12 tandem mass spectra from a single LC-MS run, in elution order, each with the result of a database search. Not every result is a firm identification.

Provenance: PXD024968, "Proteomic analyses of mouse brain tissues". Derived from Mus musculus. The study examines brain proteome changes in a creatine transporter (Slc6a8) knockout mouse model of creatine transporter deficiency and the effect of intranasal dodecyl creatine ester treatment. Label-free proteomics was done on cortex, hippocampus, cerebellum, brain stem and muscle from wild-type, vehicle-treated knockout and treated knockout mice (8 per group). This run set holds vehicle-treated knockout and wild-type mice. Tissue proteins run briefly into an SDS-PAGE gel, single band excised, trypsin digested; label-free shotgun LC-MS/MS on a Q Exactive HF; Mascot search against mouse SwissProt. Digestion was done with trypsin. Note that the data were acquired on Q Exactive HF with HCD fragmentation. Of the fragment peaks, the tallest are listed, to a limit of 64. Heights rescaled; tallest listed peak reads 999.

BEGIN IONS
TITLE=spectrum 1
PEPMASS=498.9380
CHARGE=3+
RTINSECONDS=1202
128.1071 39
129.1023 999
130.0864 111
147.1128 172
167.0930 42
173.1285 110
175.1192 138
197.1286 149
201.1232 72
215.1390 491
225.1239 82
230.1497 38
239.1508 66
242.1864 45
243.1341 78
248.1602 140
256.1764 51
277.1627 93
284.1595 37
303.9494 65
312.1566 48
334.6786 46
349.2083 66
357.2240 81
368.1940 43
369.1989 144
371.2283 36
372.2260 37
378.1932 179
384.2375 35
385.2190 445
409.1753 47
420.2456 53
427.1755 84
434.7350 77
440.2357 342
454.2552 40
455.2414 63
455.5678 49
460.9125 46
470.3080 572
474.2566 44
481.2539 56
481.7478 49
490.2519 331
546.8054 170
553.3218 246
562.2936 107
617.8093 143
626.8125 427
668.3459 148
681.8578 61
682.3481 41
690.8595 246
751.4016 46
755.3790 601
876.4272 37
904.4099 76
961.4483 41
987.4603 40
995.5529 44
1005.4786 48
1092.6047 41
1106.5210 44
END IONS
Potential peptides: {"LKETDRMSIATTK as its M+1 isotope": "firm, 99%"}
PTMs: none; From protein: Titin (Ttn, A2ASS6)
Annotated peaks:
y_1-H2O+	129.1023
y_11++	626.8125
y_12++	690.8595
y_1+	147.1128
y_11-H2O++	617.8093
y_2+	248.1602
y_1-NH3+	130.0864
y_10++	562.2936
y_3+	349.2083
y_12-H2O++	681.8578
y_4+	420.2456
y_12+++	460.9125
y_7+	751.4016
b_2+	242.1864
y_12-NH3++	682.3481
y_8++	454.2552
y_2-H2O+	230.1497
b_3+	371.2283

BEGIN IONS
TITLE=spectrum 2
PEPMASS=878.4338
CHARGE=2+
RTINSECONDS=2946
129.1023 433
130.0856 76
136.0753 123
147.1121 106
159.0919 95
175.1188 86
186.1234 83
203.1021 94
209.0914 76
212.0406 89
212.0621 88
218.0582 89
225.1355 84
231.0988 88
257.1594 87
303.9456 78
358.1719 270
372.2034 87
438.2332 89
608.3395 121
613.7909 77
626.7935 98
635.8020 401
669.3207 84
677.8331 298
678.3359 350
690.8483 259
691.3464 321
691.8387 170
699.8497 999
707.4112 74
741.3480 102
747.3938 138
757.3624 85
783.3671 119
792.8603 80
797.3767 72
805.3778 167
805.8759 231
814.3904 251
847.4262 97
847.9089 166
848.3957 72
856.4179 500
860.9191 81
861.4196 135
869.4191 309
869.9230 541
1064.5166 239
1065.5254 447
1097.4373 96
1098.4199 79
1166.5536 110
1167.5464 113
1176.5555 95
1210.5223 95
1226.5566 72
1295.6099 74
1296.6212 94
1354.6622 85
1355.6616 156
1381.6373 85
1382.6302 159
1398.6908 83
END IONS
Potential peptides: {"NKDPLNETVVGLYQK with a calcium ion in place of two protons (+37.947 Da); the site is not settled": "good, 90%"}
Annotated peaks:
y_12++	699.8497
precursor-NH3++	869.9230
y_1-H2O+	129.1023
y_12-H2O++ M+1	691.3464
precursor-H2O++	869.4191
b_3+	358.1719
y_12-H2O++	690.8483
b_14++ M+1	805.8759
b_14++	805.3778
Y immonium	136.0753
y_5+	608.3395
y_1+	147.1121
b_13++	741.3480
y_3+	438.2332
y_2-H2O+	257.1594
y_13++	757.3624
b_2-H2O+	225.1355
y_12+	1398.6908
y_1-NH3+	130.0856
y_6+	707.4112

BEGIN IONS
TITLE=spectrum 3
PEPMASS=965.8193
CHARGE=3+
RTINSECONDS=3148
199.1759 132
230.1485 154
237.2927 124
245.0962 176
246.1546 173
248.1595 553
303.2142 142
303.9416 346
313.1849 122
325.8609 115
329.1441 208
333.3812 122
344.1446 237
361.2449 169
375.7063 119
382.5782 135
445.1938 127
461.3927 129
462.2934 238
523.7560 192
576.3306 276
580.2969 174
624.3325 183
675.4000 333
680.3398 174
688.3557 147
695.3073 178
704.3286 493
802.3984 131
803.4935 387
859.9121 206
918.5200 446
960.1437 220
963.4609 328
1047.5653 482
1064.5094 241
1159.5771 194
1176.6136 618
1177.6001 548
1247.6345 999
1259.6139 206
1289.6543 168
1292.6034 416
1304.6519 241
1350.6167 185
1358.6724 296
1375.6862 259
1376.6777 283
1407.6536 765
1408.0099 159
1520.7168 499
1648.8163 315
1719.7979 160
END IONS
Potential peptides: {"ALQEAH(cam)QQTLDDLQAEEDKVNTLTK": "fair, 70%"}
Annotated peaks:
y_11+	1247.6345
b_12+	1407.6536
y_10+	1176.6136
y_2+	248.1595
b_10+	1177.6001
b_13+	1520.7168
b_12++	704.3286
y_9+	1047.5653
y_8+	918.5200
b_11+	1292.6034
y_7+	803.4935
y_6+	675.4000
b_8+	963.4609
b_14+	1648.8163
y_12-NH3+	1358.6724
y_12+ M+1	1376.6777
y_5+	576.3306
y_12+	1375.6862
b_9+	1064.5094
y_4+	462.2934
internal LDD	344.1446
precursor-NH3+++	960.1437
internal QEA	329.1441
y_15++	859.9121
b_10-H2O+	1159.5771
b_9-H2O++	523.7560
y_11++	624.3325
b_10-H2O++	580.2969
y_3+	361.2449
b_15+	1719.7979
y_2-H2O+	230.1485
y_12++	688.3557
y_14++	802.3984
internal TLDD	445.1938
b_3+	313.1849

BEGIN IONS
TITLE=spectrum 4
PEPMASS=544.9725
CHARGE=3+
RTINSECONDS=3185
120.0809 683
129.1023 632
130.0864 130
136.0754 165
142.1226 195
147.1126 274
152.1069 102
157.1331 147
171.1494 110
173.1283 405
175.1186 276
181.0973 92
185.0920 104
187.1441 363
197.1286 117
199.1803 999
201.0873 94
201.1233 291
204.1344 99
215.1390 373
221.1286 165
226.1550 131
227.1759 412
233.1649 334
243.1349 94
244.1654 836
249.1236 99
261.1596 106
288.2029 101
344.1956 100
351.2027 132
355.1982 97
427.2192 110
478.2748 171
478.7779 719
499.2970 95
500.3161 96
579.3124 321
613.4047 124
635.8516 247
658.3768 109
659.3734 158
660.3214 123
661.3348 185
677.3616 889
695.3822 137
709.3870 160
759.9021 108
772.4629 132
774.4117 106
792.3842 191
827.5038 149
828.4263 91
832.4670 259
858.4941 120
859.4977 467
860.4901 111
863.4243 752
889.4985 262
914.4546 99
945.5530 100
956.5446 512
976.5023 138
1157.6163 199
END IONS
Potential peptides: {"LTFLSNEDVLKQPK as its M+1 isotope": "firm, 99%"}
PTMs: none; From protein: Cardiomyopathy-associated protein 5 (Cmya5, Q70KF4)
Annotated peaks:
y_2+	244.1654
y_8++	478.7779
F immonium	120.0809
y_1-H2O+	129.1023
y_8+	956.5446
b_2+	215.1390
a_2+	187.1441
y_10++	579.3124
y_1+	147.1126
y_11++	635.8516
y_10+	1157.6163
y_12++	709.3870
y_7+	827.5038
y_2-H2O+	226.1550
y_1-NH3+	130.0864
y_5+	613.4047
b_2-H2O+	197.1286
y_13++	759.9021
b_3-H2O+	344.1956
y_3-NH3+	355.1982
y_4+	500.3161

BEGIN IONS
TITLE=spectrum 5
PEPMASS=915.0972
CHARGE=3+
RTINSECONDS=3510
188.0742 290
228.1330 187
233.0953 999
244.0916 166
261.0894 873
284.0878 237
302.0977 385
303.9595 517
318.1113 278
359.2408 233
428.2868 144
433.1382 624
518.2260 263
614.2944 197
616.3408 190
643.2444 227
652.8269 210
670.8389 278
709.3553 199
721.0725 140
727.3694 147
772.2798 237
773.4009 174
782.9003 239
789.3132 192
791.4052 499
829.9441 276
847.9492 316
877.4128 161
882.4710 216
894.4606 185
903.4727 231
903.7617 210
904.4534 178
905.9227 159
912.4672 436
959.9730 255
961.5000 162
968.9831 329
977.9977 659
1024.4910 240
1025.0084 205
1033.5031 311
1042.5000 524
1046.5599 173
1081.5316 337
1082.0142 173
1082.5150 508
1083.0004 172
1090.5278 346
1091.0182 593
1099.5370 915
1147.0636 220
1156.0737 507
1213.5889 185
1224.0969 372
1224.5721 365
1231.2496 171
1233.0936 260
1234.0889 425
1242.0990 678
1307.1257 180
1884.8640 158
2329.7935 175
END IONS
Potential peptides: {"MEGDLNEM(ox)EIQLSQANRIASEAQK with a sodium ion in place of a proton (+21.982 Da); the site is not settled": "tentative, 40%"}
Annotated peaks:
a_2+	233.0953
y_19++	1099.5370
b_2+	261.0894
y_22++	1242.0990
y_17++	977.9977
b_4+	433.1382
y_19-NH3++	1091.0182
y_18++	1042.5000
y_20++	1156.0737
internal EGD	302.0977
y_19-H2O++	1090.5278
y_17-H2O++	968.9831
y_18-H2O++	1033.5031
b_3+	318.1113
y_22-H2O++	1233.0936
b_7-NH3+	772.2798
internal EGD-H2O	284.0878
b_6-NH3+	643.2444
y_20-H2O++	1147.0636
b_7+	789.3132
internal LN	228.1330
y_21++	1213.5889
y_16++	904.4534
b_19-NH3++	1083.0004
internal NE	244.0916

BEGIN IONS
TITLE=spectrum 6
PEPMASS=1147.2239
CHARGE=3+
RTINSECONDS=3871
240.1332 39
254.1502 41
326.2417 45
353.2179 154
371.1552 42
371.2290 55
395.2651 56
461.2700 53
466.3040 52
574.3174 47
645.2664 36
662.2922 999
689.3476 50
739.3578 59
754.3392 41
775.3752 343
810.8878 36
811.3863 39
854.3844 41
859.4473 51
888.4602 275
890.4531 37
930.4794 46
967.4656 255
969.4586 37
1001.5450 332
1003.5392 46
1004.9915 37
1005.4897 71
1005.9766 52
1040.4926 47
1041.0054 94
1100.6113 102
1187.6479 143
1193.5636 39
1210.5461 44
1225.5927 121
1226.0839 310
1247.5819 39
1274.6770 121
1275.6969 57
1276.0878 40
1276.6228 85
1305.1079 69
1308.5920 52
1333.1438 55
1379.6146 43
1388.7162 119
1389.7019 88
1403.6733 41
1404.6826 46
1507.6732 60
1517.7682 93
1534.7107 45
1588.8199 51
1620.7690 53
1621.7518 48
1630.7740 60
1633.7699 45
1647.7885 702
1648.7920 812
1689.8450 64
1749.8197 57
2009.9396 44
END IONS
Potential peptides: {"AMKDGVHDIPEDAQLETAENSSVIIIPEC(cam)TR as its M+1 isotope": "firm, 99%"}
PTMs: carbamidomethylation on C29; From protein: Titin (Ttn, A2ASS6)
Annotated peaks:
y_5+	662.2922
y_6+	775.3752
y_8+	1001.5450
y_7+	888.4602
b_9+	967.4656
y_10+	1187.6479
y_11+	1274.6770
y_12+	1388.7162
y_9+	1100.6113
y_13+	1517.7682
y_15+	1689.8450
b_14+	1507.6732
b_7+	739.3578
b_16+	1749.8197
b_15+	1620.7690
b_12+	1308.5920
y_14+	1588.8199
internal VII	326.2417
b_23-H2O++	1210.5461
b_13+	1379.6146
b_8+	854.3844
b_14++	754.3392
b_24++	1276.0878
b_11+	1193.5636
b_15++ M+1	811.3863
y_5-NH3+	645.2664
b_15++	810.8878

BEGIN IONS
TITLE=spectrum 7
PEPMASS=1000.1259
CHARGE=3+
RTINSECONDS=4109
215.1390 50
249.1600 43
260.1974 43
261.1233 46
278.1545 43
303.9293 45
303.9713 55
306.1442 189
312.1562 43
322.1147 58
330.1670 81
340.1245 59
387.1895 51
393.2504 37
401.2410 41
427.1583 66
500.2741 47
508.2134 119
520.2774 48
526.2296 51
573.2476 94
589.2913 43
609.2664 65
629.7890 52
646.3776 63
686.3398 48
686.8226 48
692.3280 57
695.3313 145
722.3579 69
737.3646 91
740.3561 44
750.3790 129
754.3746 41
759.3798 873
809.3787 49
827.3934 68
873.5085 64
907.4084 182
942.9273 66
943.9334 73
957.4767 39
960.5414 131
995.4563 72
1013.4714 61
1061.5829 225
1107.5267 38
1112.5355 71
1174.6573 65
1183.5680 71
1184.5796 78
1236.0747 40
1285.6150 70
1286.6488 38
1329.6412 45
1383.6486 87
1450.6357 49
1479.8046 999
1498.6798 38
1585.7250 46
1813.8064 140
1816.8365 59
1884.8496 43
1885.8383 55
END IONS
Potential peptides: {"SDHSVTLSWVAPMSDGGGGLC(cam)GYRVEMK as its M+2 isotope": "good, 90%"}
PTMs: carbamidomethylation on C21; From protein: Obscurin (Obscn, A2AAJ9)
Annotated peaks:
y_17++	907.4084
y_17+	1813.8064
b_5-H2O+	508.2134
y_13+	1383.6486
b_11+ M+1	1184.5796
b_9-H2O+	995.4563
b_10+	1112.5355
b_11+	1183.5680
y_24++	1285.6150
b_7-H2O+	722.3579
b_8+	827.3934
b_4+	427.1583
y_18++	942.9273
b_6-H2O+	609.2664
b_9+	1013.4714
b_3+	340.1245
b_3-H2O+	322.1147
y_13++	692.3280
y_18+ M+1	1885.8383
b_5+	526.2296
b_8-H2O+	809.3787
y_2-NH3+	261.1233
y_15+	1585.7250
b_7+	740.3561
y_18+	1884.8496
y_2+	278.1545
internal SVTL	401.2410
y_23++	1236.0747
b_14+	1498.6798

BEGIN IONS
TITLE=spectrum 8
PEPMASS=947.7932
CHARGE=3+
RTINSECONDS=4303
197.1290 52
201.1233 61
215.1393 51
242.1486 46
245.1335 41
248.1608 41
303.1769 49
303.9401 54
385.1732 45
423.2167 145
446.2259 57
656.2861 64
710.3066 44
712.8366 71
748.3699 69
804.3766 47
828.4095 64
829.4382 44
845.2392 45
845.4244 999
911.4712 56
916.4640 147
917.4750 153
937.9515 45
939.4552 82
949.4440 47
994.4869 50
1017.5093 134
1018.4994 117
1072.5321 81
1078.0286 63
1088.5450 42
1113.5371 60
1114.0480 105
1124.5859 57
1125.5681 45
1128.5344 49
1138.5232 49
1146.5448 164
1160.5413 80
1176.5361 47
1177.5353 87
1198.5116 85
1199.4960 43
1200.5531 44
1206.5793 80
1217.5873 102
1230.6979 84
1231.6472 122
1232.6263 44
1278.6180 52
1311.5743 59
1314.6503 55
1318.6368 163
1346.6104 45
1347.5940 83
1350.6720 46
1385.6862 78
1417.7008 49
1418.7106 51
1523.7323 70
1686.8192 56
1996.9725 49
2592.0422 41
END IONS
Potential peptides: {"ATNGSGQATSTAELLVTAETAPPNFSQR with a sodium ion in place of a proton (+21.982 Da) (unlocalised)": "good, 90%"}
From protein: Titin (Ttn, A2ASS6)
Annotated peaks:
y_7+	845.4244
y_10+	1146.5448
y_12+	1318.6368
y_8+ M+1	917.4750
y_8+	916.4640
y_7++	423.2167
y_9+	1017.5093
y_19-H2O++	1018.4994
y_21++ M+1	1114.0480
y_11+	1217.5873
b_13+	1198.5116
y_27++	1385.6862
b_16+	1523.7323
y_6+	748.3699
y_7-NH3+	828.4095
y_20++	1078.0286
internal VT	201.1233
y_21++	1113.5371
b_14+	1311.5743
y_13+ M+1	1418.7106
y_10-H2O+	1128.5344
y_2+	303.1769
y_13+	1417.7008
y_11-NH3+	1200.5531

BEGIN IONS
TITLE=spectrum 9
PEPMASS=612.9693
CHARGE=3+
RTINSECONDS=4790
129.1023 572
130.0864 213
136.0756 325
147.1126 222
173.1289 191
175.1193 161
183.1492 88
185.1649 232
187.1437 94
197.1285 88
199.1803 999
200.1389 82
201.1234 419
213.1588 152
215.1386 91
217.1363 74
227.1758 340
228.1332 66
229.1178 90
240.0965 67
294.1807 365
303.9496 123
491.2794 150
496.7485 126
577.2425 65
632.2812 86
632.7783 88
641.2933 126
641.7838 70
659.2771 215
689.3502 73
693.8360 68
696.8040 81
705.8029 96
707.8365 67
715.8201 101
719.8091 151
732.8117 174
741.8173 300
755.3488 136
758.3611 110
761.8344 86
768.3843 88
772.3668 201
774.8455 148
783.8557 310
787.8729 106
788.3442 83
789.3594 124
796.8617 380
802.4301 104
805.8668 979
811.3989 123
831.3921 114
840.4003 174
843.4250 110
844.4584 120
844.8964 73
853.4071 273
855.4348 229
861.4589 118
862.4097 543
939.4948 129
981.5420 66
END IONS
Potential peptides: {"ILTVEGLTEGSLYEFK with a calcium ion in place of two protons (+37.947 Da) (unlocalised)": "good, 90%"}
From protein: Myomesin 2 (Myom2, Q14BI5)
Annotated peaks:
a_2+	199.1803
y_14++	805.8668
y_1-H2O+	129.1023
y_15++	862.4097
internal TV	201.1234
y_14-H2O++	796.8617
y_2+	294.1807
b_2+	227.1758
Y immonium	136.0756
y_15-H2O++	853.4071
y_1+	147.1126
y_1-NH3+	130.0864
internal TV-CO	173.1289
y_13++	755.3488
y_11++	641.2933
y_7+	843.4250
y_12++	705.8029
internal LT-CO	187.1437
internal LT	215.1386
internal VE	229.1178
y_6-H2O+	768.3843
y_11-NH3++	632.7783
internal LT-H2O	197.1285
y_11-H2O++	632.2812
y_12-H2O++	696.8040

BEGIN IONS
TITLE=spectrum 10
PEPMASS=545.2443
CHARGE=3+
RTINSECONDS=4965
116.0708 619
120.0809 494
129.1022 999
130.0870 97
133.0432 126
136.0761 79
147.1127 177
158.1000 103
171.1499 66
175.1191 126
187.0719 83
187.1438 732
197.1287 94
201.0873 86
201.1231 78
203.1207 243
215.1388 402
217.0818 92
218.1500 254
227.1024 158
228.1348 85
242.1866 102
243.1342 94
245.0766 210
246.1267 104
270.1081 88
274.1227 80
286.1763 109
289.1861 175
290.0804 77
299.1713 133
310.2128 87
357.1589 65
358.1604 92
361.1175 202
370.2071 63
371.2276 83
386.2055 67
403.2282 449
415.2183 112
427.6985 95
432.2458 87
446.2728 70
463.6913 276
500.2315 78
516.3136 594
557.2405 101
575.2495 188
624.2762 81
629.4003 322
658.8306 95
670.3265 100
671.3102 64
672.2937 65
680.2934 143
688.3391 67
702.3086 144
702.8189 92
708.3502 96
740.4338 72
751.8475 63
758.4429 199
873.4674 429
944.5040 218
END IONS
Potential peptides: {"MVGVPAAFDMMLTGR plus a calcium ion in place of two protons (+37.947 Da), site not determined": "tentative, 40%"}
Annotated peaks:
F immonium	120.0809
a_2+	203.1207
y_13++	702.3086
y_1+	175.1191
y_6+	708.3502
y_11++	624.2762
y_4+	446.2728
y_14++	751.8475

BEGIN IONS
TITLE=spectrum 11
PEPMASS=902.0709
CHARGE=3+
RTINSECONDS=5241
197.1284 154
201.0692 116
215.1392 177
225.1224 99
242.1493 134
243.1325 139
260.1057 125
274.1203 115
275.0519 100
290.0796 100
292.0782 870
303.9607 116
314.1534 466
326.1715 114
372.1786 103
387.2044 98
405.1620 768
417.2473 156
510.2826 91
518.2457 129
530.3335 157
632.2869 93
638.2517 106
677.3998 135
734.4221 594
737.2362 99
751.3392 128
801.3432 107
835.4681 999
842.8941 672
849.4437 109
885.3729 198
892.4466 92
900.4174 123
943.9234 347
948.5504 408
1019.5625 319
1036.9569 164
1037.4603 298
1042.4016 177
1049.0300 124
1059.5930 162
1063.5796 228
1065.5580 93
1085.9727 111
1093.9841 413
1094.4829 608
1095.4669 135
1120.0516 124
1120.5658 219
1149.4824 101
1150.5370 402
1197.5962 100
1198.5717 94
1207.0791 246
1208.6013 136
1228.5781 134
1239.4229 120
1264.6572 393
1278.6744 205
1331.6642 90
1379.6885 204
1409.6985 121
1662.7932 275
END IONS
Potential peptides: {"MC(cam)LLNWSDPADDGGSDITGFIIER plus a sodium ion in place of a proton (+21.982 Da), site not determined": "good, 90%"}
From protein: Titin (Ttn, A2ASS6)
Annotated peaks:
y_7+	835.4681
b_2+	292.0782
b_3+	405.1620
y_20++ M+1	1094.4829
y_6+	734.4221
y_20++	1093.9841
y_8+	948.5504
y_21++	1150.5370
y_12+	1264.6572
y_18++	943.9234
y_19++ M+1	1037.4603
y_16+	1662.7932
y_22++	1207.0791
y_9+	1063.5796
y_13+	1379.6885
b_8+	1042.4016
internal IT	215.1392
y_19++	1036.9569
y_4+	530.3335
y_3+	417.2473
internal IT-H2O	197.1284
internal IE	243.1325
y_5+	677.3998
b_4+	518.2457
y_17++	900.4174
internal C(cam)L	274.1203
b_6-NH3+	801.3432
internal IE-H2O	225.1224
internal C(cam)LL	387.2044
y_22-NH3++	1198.5717
b_5+	632.2869

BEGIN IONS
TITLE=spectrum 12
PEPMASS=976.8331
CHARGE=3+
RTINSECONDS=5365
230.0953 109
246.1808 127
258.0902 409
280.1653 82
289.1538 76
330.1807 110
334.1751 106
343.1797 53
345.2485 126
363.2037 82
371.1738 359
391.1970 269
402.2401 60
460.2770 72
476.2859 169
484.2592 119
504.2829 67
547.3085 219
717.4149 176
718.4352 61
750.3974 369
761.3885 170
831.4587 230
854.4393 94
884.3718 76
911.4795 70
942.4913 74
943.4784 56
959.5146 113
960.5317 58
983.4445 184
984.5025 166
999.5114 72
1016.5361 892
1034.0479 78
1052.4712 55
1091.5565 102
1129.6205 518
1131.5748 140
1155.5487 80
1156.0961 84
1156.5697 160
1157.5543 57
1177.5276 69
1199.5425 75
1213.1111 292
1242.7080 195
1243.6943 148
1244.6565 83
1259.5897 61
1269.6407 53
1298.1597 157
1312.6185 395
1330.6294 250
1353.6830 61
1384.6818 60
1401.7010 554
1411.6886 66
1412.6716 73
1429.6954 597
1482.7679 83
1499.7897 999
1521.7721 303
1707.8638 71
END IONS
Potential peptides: no reliable match